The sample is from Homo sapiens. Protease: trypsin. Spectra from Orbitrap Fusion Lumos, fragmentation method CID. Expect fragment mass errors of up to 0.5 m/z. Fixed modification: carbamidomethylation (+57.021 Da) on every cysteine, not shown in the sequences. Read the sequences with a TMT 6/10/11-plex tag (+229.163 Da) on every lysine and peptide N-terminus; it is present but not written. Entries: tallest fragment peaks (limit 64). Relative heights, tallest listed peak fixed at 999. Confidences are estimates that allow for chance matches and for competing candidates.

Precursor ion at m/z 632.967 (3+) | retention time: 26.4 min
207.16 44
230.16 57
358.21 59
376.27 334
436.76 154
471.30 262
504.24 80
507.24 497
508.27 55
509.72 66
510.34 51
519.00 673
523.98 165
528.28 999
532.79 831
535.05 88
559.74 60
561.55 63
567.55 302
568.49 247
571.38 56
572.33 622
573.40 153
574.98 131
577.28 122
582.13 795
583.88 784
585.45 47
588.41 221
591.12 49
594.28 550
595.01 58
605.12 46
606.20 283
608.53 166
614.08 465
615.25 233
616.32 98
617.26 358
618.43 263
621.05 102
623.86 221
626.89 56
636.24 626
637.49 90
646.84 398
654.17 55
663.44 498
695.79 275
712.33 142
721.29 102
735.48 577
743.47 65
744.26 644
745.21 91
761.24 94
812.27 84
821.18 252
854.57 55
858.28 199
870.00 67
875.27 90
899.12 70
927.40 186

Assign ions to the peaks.
376.27 y1+ | 436.76 y5++ or y9-H2O+++ | 471.30 y6-H3PO4++ | 504.24 b7-H2O++ | 507.24 y2+ | 508.27 y2+ M+1 | 528.28 y7-H3PO4++ | 532.79 b8-H3PO4++ | 572.33 b3+ | 573.40 b3+ M+1 | 577.28 y7++ | 582.13 b8++ or b9-H3PO4++ | 636.24 y3+ | 646.84 b10-H3PO4++ | 663.44 y9++ | 695.79 b10++ | 712.33 b11-H3PO4++ or y10-NH3++ | 721.29 y10++ or y11-H3PO4++ | 735.48 y4+ | 744.26 b5+ | 745.21 b5+ M+1 | 854.57 y5-H2O+ | 858.28 b6+ | 927.40 b7-H3PO4+

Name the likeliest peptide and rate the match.
1. QVDGDNS[+79.9663]HVEMK (0.99)

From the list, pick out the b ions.
b3, b5, b6 and b10.